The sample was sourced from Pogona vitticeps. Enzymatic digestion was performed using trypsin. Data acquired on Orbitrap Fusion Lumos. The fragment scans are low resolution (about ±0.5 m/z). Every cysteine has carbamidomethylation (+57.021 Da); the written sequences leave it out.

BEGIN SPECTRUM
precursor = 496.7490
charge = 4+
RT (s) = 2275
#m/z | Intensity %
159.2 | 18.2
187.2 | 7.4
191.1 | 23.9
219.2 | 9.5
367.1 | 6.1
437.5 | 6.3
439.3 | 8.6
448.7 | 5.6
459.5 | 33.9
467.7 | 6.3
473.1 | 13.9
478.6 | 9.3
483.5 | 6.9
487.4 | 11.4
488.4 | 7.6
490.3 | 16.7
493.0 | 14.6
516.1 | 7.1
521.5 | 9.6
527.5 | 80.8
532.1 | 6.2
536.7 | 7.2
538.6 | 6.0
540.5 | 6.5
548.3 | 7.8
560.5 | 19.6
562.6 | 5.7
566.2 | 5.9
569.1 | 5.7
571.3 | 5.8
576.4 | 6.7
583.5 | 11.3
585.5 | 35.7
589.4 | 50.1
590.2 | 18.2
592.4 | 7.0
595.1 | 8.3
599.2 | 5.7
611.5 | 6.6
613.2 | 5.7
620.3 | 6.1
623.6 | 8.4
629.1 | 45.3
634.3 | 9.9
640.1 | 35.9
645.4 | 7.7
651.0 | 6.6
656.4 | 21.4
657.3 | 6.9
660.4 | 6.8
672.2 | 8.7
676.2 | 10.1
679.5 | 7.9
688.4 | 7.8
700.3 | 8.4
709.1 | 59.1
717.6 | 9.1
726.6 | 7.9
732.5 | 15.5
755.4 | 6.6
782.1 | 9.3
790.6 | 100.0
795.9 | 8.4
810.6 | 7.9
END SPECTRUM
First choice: SMSVYCSPAKASRAAVGNK
How sure: very high
Also possible: none close
Mods: only the fixed ones
Formula: C82H138N26O27S2
Monoisotopic mass: 1982.9666 Da
Precursor error: +0.1 ppm
Explained intensity: 46%
Protein match: Calcium-transporting ATPase (ATP2A1, A0ABM5GSL3)
Residues: 493-511
Protein's organism: Pogona vitticeps
Observed mass: 1982.967 Da
Order not fixed by the main ion series: S1-M2, P8-K10, A11-K19
Fragment assignments: 790.6 is y15^2+, 527.5 is y15^3+, 709.1 is y14^2+, 589.4 is y17^3+, 629.1 is y13^2+, 585.5 is y12^2+, 191.1 is a2, 560.5 is y16^3+, 473.1 is y14^3+, 219.2 is b2, 437.5 is y9^2+